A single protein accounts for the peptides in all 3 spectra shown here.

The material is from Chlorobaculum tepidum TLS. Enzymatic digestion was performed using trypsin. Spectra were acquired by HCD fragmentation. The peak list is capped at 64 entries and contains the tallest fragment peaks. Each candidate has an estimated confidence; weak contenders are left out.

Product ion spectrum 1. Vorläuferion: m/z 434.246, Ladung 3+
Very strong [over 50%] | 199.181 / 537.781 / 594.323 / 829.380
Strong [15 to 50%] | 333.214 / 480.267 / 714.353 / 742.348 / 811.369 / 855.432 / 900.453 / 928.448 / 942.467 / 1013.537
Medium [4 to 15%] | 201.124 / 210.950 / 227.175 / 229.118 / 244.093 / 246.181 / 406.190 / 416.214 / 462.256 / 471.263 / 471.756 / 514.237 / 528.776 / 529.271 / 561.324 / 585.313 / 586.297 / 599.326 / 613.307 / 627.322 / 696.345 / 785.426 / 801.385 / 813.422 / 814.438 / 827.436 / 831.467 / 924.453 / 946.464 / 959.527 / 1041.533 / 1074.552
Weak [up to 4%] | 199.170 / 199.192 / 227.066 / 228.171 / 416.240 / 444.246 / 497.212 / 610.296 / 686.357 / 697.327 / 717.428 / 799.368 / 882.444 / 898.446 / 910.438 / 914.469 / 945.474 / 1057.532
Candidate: LIDQNRVESVK - 99%
Marked peaks: 199.181 a2; 201.124 ID-CO internal; 227.175 b2; 228.171 y2-H2O; 229.118 ID internal; 244.093 DQ internal; 246.181 y2; 333.214 y3; 416.240 y7++; 444.246 y4-H2O; 462.256 y4; 471.263 y8-H2O++; 471.756 y8-NH3++; 480.267 y8++; 514.237 DQNR internal; 528.776 y9-H2O++; 529.271 y9-NH3++; 537.781 y9++; 561.324 y5; 585.313 y10-H2O++; 594.323 y10++; 717.428 y6; 814.438 y7-NH3; 831.467 y7; 959.527 y8; 1057.532 y9-NH3; 1074.552 y9

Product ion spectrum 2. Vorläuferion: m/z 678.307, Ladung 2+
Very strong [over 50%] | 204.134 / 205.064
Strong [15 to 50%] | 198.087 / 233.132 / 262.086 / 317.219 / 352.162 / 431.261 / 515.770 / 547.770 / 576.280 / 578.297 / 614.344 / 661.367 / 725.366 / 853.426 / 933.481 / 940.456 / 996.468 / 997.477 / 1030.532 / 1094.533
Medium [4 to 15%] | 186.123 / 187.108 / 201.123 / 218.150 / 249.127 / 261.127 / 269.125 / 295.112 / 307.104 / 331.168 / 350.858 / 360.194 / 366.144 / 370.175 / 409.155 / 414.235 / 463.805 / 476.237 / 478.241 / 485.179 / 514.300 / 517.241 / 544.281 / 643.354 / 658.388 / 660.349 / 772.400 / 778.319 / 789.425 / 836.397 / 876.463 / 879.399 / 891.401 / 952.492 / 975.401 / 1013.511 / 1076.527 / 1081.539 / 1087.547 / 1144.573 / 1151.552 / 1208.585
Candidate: M[Oxidation]GGPGSQFM[Oxidation]NIGK - 99%
Marked peaks: 186.123 y2-H2O; 187.108 y2-NH3; 198.087 b3-CH4SO; 204.134 y2; 205.064 b2; 262.086 b3; 269.125 GGPG internal; 295.112 FM[Oxidation] internal; 317.219 y3; 352.162 b5-CH4SO; 370.175 PGSQ internal; 409.155 FM[Oxidation]N internal; 414.235 y4-NH3; 431.261 y4; 485.179 b6-H2O; 514.300 y5-CH4SO; 515.770 y10-CH4SO++; 517.241 PGSQF internal; 544.281 y11-CH4SO++; 547.770 y10++; 576.280 y11++; 578.297 y5; 661.367 y6-CH4SO; 725.366 y6; 778.319 b8; 789.425 y7-CH4SO; 836.397 y7-NH3; 853.426 y7; 876.463 y8-CH4SO; 933.481 y9-CH4SO; 940.456 y8; 975.401 b10-CH4SO; 997.477 y9; 1030.532 y10-CH4SO; 1076.527 y10-H2O; 1087.547 y11-CH4SO; 1094.533 y10; 1144.573 y12-CH4SO; 1151.552 y11; 1208.585 y12

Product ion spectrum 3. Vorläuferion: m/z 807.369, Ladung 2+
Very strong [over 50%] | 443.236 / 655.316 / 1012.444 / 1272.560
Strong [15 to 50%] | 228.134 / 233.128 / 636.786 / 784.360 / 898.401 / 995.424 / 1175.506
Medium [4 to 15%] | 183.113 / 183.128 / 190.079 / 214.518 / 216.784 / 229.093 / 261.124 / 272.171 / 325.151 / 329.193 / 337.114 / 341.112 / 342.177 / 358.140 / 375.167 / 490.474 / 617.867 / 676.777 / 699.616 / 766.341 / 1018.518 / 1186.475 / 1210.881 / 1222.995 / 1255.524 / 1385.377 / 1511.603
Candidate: LNNPYNNEPDNGPR - 99%
Marked peaks: 228.134 b2; 229.093 NN internal; 233.128 PY-CO internal; 261.124 PY internal; 272.171 y2; 325.151 b3-NH3; 329.193 y3; 342.177 b3; 375.167 NPY internal; 443.236 y4; 636.786 y11++; 655.316 y6; 766.341 y7-H2O; 784.360 y7; 898.401 y8; 995.424 y9-NH3; 1012.444 y9; 1175.506 y10; 1255.524 y11-NH3; 1272.560 y11

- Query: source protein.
  ATP-dependent zinc metalloprotease FtsH (ftsH-1, Q8KG41).

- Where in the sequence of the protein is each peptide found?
  LNNPYNNEPDNGPR (8-21), LIDQNRVESVK (61-71), MGGPGSQFMNIGK (167-179).

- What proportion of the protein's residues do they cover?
  Of 706 residues, they cover 38 (5%).